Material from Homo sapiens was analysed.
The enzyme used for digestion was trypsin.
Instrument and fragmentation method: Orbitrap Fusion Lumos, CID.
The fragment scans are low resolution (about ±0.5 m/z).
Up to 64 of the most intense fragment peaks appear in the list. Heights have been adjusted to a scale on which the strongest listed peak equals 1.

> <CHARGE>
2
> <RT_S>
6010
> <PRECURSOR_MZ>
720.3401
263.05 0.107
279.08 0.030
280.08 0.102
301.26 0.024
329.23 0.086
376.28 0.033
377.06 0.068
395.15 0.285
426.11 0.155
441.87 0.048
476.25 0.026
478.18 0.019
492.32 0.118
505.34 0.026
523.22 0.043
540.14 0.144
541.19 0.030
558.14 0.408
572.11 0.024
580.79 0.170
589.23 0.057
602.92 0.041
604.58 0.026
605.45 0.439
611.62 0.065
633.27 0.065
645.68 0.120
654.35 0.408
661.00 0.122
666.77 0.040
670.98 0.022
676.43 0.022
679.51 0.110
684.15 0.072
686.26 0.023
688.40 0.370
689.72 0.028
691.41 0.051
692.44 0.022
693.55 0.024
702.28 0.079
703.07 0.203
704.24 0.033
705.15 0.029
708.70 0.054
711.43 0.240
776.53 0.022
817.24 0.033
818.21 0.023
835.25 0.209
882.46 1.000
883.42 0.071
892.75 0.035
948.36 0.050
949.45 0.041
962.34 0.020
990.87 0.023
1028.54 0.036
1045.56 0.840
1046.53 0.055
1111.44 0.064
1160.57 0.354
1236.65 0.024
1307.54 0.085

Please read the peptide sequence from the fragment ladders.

A neutral mass of 1438.666 Da follows from the precursor at m/z 720.3401 with charge 2+.

y ions in order from the C-terminus, measured from water plus a proton (19.018):
y2 280.08: +261.06 = possibly C(+57.02) + T, or F + N, or M(+15.99) + N (order not shown)
y3 395.15: +115.07 = D
y4 558.14: +162.99 = Y
y6 835.25: +277.11 = possibly N + Y (order not shown)
y7 948.36: +113.11 = L/I
y8 1111.44: +163.08 = Y
How far from the last y ion to MH+? 328.23 = V with the terminal +229.16

b ladder from the N-terminus, baseline proton = 1.007:
b1 329.23: +328.22 = V with the terminal +229.16
b2 492.32: +163.09 = Y
b3 605.45: +113.13 = L/I
b5 882.46: +277.01 = possibly N + Y (order not shown)
b6 1045.56: +163.10 = Y
b7 1160.57: +115.01 = D
b8 1307.54: +146.97 = maybe F, or M(+15.99)
From the final b ion to the full peptide (MH+, water subtracted): 114.12 = N

Putting the steps together: [+229.1629]-VYL{277.01}YD{146.97}N. This is not a full sequence. L is written for L/I.

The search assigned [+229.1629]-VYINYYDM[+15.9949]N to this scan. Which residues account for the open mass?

NY weighs 277.106, for the gap of 277.01.
M[+15.9949] weighs 147.035, for the gap of 146.97.
Total: 1438.664 Da calculated, 1438.666 Da from the precursor.

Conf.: firm, 99%
Peak identities: 263.05 (y2-NH3); 280.08 (y2); 301.26 (a1); 329.23 (b1); 377.06 (y3-H2O); 395.15 (y3); 492.32 (b2); 540.14 (y4-H2O); 558.14 (y4); 605.45 (b3); 691.41 (a4); 711.43 (prec-H2O(2+)); 817.24 (y6-H2O); 835.25 (y6); 882.46 (b5); 883.42 (b5 isotope); 948.36 (y7); 1028.54 (b6-NH3); 1045.56 (b6); 1046.53 (b6 isotope); 1111.44 (y8); 1160.57 (b7); 1307.54 (b8)